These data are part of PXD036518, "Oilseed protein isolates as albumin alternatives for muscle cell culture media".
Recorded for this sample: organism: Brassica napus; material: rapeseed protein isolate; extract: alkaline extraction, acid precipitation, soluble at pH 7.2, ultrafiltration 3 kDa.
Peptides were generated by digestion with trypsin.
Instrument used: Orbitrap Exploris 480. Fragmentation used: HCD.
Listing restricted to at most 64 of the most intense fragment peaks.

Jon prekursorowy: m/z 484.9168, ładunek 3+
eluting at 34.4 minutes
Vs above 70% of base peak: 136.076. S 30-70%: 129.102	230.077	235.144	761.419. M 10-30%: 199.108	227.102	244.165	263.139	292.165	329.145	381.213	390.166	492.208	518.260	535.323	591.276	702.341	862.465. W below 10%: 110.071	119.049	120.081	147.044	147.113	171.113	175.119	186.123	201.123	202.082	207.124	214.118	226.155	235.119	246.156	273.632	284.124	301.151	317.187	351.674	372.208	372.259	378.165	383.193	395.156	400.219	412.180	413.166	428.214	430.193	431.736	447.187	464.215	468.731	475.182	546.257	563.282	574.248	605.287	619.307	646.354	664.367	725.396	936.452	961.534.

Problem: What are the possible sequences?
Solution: YVDNVTPEYKPK, 99%

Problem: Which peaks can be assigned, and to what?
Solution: {"129.102": "y1-18", "136.076": "immonium Y", "147.113": "y1", "171.113": "int(TP-28)", "186.123": "int(NV-28)", "199.108": "int(TP)", "201.123": "int(VT)", "202.082": "int(DN-28)", "214.118": "int(NV)", "226.155": "y2-18", "227.102": "int(PE)", "230.077": "int(DN)", "235.144": "a2", "244.165": "y2", "263.139": "b2", "292.165": "int(YK)", "329.145": "int(VDN)", "372.208": "y6-18^2+", "372.259": "y3", "378.165": "b3", "381.213": "y6^2+", "390.166": "int(PEY)", "428.214": "int(VDNV)", "430.193": "int(DNVT)", "431.736": "y7^2+", "464.215": "a4", "475.182": "b4-17", "492.208": "b4", "518.260": "int(PEYK)", "535.323": "y4", "563.282": "a5", "574.248": "b5-17", "591.276": "b5", "605.287": "b10^2+", "646.354": "y5-18", "664.367": "y5", "761.419": "y6", "862.465": "y7", "961.534": "y8"}

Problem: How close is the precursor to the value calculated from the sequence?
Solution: Computed m/z 484.9172, giving -0.7 ppm error.

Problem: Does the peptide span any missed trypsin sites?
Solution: It has none.

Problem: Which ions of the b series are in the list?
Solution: b2, b3, b4, b5 and b10.

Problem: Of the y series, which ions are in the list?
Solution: y1, y2, y3, y4, y5, y6, y7 and y8.